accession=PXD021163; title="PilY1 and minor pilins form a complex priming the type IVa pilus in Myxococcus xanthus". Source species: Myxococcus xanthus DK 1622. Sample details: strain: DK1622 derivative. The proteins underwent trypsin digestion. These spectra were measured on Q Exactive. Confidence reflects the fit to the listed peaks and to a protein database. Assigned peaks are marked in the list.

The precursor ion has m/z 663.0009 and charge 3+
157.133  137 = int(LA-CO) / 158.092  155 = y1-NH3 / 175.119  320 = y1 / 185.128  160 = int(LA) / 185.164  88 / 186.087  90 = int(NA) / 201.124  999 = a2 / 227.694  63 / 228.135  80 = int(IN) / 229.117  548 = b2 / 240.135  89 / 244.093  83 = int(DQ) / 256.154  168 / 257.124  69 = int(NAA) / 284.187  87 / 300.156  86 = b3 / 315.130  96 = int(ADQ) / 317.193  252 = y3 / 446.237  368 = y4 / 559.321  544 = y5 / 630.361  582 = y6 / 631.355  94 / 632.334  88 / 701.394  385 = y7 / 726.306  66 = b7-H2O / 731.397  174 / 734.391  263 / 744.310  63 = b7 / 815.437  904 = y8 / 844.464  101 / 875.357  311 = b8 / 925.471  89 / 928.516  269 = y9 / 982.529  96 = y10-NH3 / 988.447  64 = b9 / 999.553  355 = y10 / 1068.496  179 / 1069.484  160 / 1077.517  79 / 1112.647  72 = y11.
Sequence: DLADQSNMLAINAAIEAAR
Confidence in the match: 0.99
Mods: none
Elemental formula: C82H139N25O30S
Monoisotopic mass: 1985.9840 Da
Error: -1.6 ppm
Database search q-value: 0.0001
Protein match: Methyl-accepting chemotaxis protein (MCP) signaling domain (MXAN_3453, Q1D6S3)
Residues: 562-580
Order not shown by the fragments: D1-L2, D4-N7